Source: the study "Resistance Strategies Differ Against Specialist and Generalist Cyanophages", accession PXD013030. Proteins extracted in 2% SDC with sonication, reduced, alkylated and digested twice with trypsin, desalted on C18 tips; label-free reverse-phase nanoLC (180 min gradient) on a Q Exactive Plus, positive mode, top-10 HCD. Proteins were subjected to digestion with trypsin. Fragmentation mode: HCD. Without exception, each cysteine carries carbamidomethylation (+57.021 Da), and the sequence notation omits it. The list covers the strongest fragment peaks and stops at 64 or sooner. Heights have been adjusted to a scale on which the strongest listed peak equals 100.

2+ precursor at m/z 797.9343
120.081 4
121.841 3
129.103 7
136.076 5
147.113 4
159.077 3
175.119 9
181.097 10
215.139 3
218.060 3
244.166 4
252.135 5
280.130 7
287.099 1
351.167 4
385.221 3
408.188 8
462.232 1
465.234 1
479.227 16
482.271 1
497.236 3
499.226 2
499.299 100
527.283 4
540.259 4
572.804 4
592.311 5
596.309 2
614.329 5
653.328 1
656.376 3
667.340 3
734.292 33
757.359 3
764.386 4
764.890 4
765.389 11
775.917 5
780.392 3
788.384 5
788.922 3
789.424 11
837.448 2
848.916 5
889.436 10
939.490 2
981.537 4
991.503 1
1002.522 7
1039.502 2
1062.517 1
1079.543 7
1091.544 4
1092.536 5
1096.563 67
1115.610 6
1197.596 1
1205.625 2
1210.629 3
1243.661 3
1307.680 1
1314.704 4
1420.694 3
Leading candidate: RVEAVTPVEDPNLR
Match confidence: good, 90%
Elemental formula: C68H115N21O23
Theoretical neutral mass: 1593.8475 Da
Mass error: +4.1 ppm
Intensity explained: 48%
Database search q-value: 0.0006
Precursor neutral mass: 1593.854 Da
Interpreted peaks:
175.12: y1+
385.22: b3+
482.27: y4-NH3+
499.30: y4+
596.31: y5-H2O+
614.33: y5+
656.38: b6+
788.92: parent-H2O++
789.42: parent-NH3++
939.49: y8+
981.54: b9+
1079.54: b10-NH3+
1096.56: b10+
1210.63: y11+
1307.68: b12+